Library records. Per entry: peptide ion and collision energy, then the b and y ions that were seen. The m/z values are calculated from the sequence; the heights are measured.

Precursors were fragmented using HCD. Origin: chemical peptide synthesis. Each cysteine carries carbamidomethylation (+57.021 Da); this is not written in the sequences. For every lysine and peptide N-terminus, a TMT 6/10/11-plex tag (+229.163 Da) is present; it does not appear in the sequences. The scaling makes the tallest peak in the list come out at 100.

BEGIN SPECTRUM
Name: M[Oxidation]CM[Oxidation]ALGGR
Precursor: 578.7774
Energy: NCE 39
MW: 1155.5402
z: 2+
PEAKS
m/z=175.119 rel=100 ion=y1 / m/z=232.140 rel=11 ion=y2 / m/z=289.162 rel=22 ion=y3
m/z=377.206 rel=24 ion=b1 / m/z=402.246 rel=18 ion=y4 / m/z=537.236 rel=16 ion=b2
m/z=684.272 rel=9 ion=b3 / m/z=755.309 rel=18 ion=b4 / m/z=780.349 rel=9 ion=y7
m/z=868.393 rel=7 ion=b5
END SPECTRUM

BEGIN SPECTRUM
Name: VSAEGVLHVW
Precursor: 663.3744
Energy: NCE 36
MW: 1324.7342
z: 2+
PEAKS
m/z=205.097 rel=5 ion=y1 / m/z=304.166 rel=3 ion=y2 / m/z=329.239 rel=4 ion=b1
m/z=416.271 rel=2 ion=b2 / m/z=441.224 rel=4 ion=y3 / m/z=487.308 rel=3 ion=b3
m/z=511.795 rel=16 ion=b8^2+ / m/z=561.329 rel=2 ion=b9^2+ / m/z=616.350 rel=8 ion=b4
m/z=673.372 rel=36 ion=b5 / m/z=772.440 rel=81 ion=b6 / m/z=885.524 rel=100 ion=b7
m/z=1022.583 rel=1 ion=b8
END SPECTRUM

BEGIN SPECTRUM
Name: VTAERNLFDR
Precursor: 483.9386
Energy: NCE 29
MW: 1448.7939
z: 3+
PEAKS
m/z=175.119 rel=43 ion=y1 / m/z=290.146 rel=2 ion=y2 / m/z=329.239 rel=3 ion=b1
m/z=393.737 rel=13 ion=b5^2+ / m/z=410.725 rel=17 ion=y6^2+ / m/z=430.286 rel=4 ion=b2
m/z=437.214 rel=11 ion=y3 / m/z=450.759 rel=9 ion=b6^2+ / m/z=501.323 rel=9 ion=b3
m/z=507.301 rel=9 ion=b7^2+ / m/z=550.298 rel=6 ion=y4 / m/z=561.289 rel=7 ion=y9^2+
m/z=580.835 rel=12 ion=b8^2+ / m/z=630.366 rel=11 ion=b4 / m/z=638.348 rel=100 ion=b9^2+
m/z=664.341 rel=8 ion=y5
END SPECTRUM

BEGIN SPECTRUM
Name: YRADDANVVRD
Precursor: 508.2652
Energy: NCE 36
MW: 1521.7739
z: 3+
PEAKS
m/z=134.045 rel=6 ion=y1 / m/z=275.171 rel=12 ion=b2^2+ / m/z=290.146 rel=10 ion=y2
m/z=310.690 rel=3 ion=b3^2+ / m/z=368.203 rel=100 ion=b4^2+ / m/z=389.214 rel=26 ion=y3
m/z=425.716 rel=87 ion=b5^2+ / m/z=461.235 rel=9 ion=b6^2+ / m/z=488.283 rel=18 ion=y4
m/z=518.256 rel=65 ion=b7^2+ / m/z=567.791 rel=36 ion=b8^2+ / m/z=602.326 rel=25 ion=y5
m/z=617.325 rel=11 ion=b9^2+ / m/z=673.363 rel=69 ion=y6 / m/z=788.390 rel=44 ion=y7
m/z=903.417 rel=5 ion=y8 / m/z=1035.506 rel=7 ion=b7
END SPECTRUM

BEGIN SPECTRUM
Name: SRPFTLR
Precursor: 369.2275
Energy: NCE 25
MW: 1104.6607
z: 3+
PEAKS
m/z=175.119 rel=63 ion=y1 / m/z=237.155 rel=100 ion=b2^2+ / m/z=288.203 rel=23 ion=y2
m/z=317.190 rel=37 ion=y5^2+ / m/z=359.216 rel=14 ion=b4^2+ / m/z=389.251 rel=77 ion=y3
m/z=395.240 rel=4 ion=y6^2+ / m/z=409.740 rel=45 ion=b5^2+ / m/z=466.282 rel=62 ion=b6^2+
m/z=473.303 rel=8 ion=b2 / m/z=536.319 rel=37 ion=y4 / m/z=633.372 rel=76 ion=y5
m/z=818.472 rel=3 ion=b5
END SPECTRUM

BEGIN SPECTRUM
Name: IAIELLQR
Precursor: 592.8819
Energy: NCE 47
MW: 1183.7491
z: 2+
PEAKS
m/z=175.119 rel=93 ion=y1 / m/z=303.178 rel=14 ion=y2 / m/z=343.254 rel=49 ion=b1
m/z=414.291 rel=71 ion=b2 / m/z=416.262 rel=9 ion=y3 / m/z=527.375 rel=46 ion=b3
m/z=529.346 rel=26 ion=y4 / m/z=656.418 rel=100 ion=b4 / m/z=658.388 rel=7 ion=y5
m/z=769.502 rel=21 ion=b5 / m/z=771.472 rel=6 ion=y6 / m/z=842.509 rel=14 ion=y7
m/z=882.586 rel=2 ion=b6
END SPECTRUM

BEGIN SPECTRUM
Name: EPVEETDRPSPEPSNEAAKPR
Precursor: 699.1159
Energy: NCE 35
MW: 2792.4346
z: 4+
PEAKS
m/z=175.119 rel=11 ion=y1 / m/z=272.172 rel=23 ion=y2 / m/z=315.218 rel=4 ion=y3^2+
m/z=350.737 rel=6 ion=y4^2+ / m/z=359.213 rel=82 ion=b1 / m/z=386.256 rel=63 ion=y5^2+
m/z=400.230 rel=1 ion=y9^3+ / m/z=450.777 rel=5 ion=y6^2+ / m/z=456.266 rel=8 ion=b2
m/z=475.595 rel=4 ion=y11^3+ / m/z=507.798 rel=5 ion=y7^2+ / m/z=536.956 rel=3 ion=y13^3+
m/z=551.314 rel=3 ion=y8^2+ / m/z=555.334 rel=22 ion=b3 / m/z=588.990 rel=59 ion=y14^3+
m/z=593.301 rel=42 ion=b8^2+ / m/z=599.841 rel=100 ion=y9^2+ / m/z=627.332 rel=3 ion=y15^3+
m/z=629.430 rel=4 ion=y3 / m/z=641.827 rel=1 ion=b9^2+ / m/z=661.015 rel=30 ion=y16^3+
m/z=664.362 rel=5 ion=y10^2+ / m/z=684.377 rel=37 ion=b4 / m/z=685.344 rel=19 ion=b10^2+
m/z=700.467 rel=10 ion=y4 / m/z=704.029 rel=23 ion=y17^3+ / m/z=712.888 rel=44 ion=y11^2+
m/z=733.870 rel=1 ion=b11^2+ / m/z=747.043 rel=5 ion=y18^3+ / m/z=756.404 rel=15 ion=y12^2+
m/z=771.504 rel=13 ion=y5 / m/z=780.066 rel=4 ion=y19^3+ / m/z=798.391 rel=76 ion=b12^2+
m/z=804.931 rel=53 ion=y13^2+ / m/z=812.417 rel=96 ion=y20^3+ / m/z=813.419 rel=43 ion=b5
m/z=841.431 rel=23 ion=b19^3+ / m/z=873.782 rel=13 ion=b20^3+ / m/z=882.981 rel=6 ion=y14^2+
m/z=890.434 rel=11 ion=b14^2+ / m/z=900.546 rel=5 ion=y6 / m/z=914.467 rel=6 ion=b6
m/z=940.495 rel=1 ion=y15^2+ / m/z=947.455 rel=10 ion=b15^2+ / m/z=991.019 rel=3 ion=y16^2+
m/z=1011.976 rel=18 ion=b16^2+ / m/z=1014.589 rel=4 ion=y7 / m/z=1029.494 rel=28 ion=b7
m/z=1055.540 rel=4 ion=y17^2+ / m/z=1083.013 rel=4 ion=b18^2+ / m/z=1101.621 rel=5 ion=y8
m/z=1120.061 rel=8 ion=y18^2+ / m/z=1169.595 rel=9 ion=y19^2+ / m/z=1198.674 rel=15 ion=y9
m/z=1218.122 rel=9 ion=y20^2+ / m/z=1327.717 rel=1 ion=y10 / m/z=1424.770 rel=3 ion=y11
END SPECTRUM

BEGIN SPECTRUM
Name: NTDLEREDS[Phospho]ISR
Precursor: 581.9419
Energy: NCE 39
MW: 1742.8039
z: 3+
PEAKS
m/z=175.119 rel=96 ion=y1 / m/z=262.151 rel=17 ion=y2 / m/z=344.213 rel=9 ion=b1
m/z=375.235 rel=9 ion=y3 / m/z=445.261 rel=18 ion=b2 / m/z=479.761 rel=12 ion=b6^2+
m/z=544.283 rel=44 ion=b7^2+ / m/z=560.288 rel=100 ion=b3 / m/z=601.796 rel=30 ion=b8^2+
m/z=673.372 rel=19 ion=b4 / m/z=802.414 rel=11 ion=b5
END SPECTRUM

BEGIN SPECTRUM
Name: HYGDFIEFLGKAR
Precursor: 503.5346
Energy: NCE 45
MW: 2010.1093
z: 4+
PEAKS
m/z=175.119 rel=20 ion=y1 / m/z=184.118 rel=9 ion=b1^2+ / m/z=246.156 rel=3 ion=y2
m/z=265.650 rel=7 ion=b2^2+ / m/z=294.161 rel=15 ion=b3^2+ / m/z=330.721 rel=10 ion=y4^2+
m/z=351.674 rel=47 ion=b4^2+ / m/z=367.229 rel=100 ion=b1 / m/z=387.263 rel=9 ion=y5^2+
m/z=425.208 rel=2 ion=b5^2+ / m/z=460.798 rel=20 ion=y6^2+ / m/z=525.319 rel=25 ion=y7^2+
m/z=530.292 rel=9 ion=b2 / m/z=581.861 rel=9 ion=y8^2+ / m/z=587.314 rel=9 ion=b3
m/z=655.395 rel=2 ion=y9^2+ / m/z=660.435 rel=8 ion=y4 / m/z=702.341 rel=68 ion=b4
m/z=773.519 rel=6 ion=y5 / m/z=849.409 rel=8 ion=b5 / m/z=920.588 rel=4 ion=y6
m/z=1049.630 rel=4 ion=y7
END SPECTRUM

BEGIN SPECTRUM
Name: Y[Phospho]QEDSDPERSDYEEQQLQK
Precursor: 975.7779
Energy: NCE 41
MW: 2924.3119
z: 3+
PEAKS
m/z=376.276 rel=57 ion=y1 / m/z=473.200 rel=42 ion=b1 / m/z=504.334 rel=43 ion=y2
m/z=601.258 rel=15 ion=b2 / m/z=617.418 rel=33 ion=y3 / m/z=730.301 rel=15 ion=b3
m/z=745.477 rel=14 ion=y4 / m/z=845.328 rel=53 ion=b4 / m/z=873.536 rel=12 ion=y5
m/z=932.360 rel=11 ion=b5 / m/z=939.973 rel=71 ion=y13^2+ / m/z=1002.578 rel=11 ion=y6
m/z=1041.003 rel=9 ion=y15^2+ / m/z=1047.387 rel=100 ion=b6 / m/z=1294.684 rel=11 ion=y8
m/z=1496.743 rel=6 ion=y10
END SPECTRUM

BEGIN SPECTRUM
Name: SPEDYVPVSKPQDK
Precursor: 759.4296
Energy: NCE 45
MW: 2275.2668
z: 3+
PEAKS
m/z=317.202 rel=40 ion=b1 / m/z=376.276 rel=42 ion=y1 / m/z=491.303 rel=10 ion=y2
m/z=537.340 rel=2 ion=y5^2+ / m/z=543.298 rel=9 ion=b3 / m/z=580.856 rel=3 ion=y6^2+
m/z=619.361 rel=6 ion=y3 / m/z=658.325 rel=100 ion=b4 / m/z=678.916 rel=6 ion=y8^2+
m/z=716.414 rel=56 ion=y4 / m/z=821.388 rel=35 ion=b5 / m/z=920.456 rel=15 ion=b6
m/z=1017.509 rel=2 ion=b7 / m/z=1073.672 rel=2 ion=y5 / m/z=1116.578 rel=2 ion=b8
m/z=1160.704 rel=3 ion=y6 / m/z=1356.825 rel=5 ion=y8
END SPECTRUM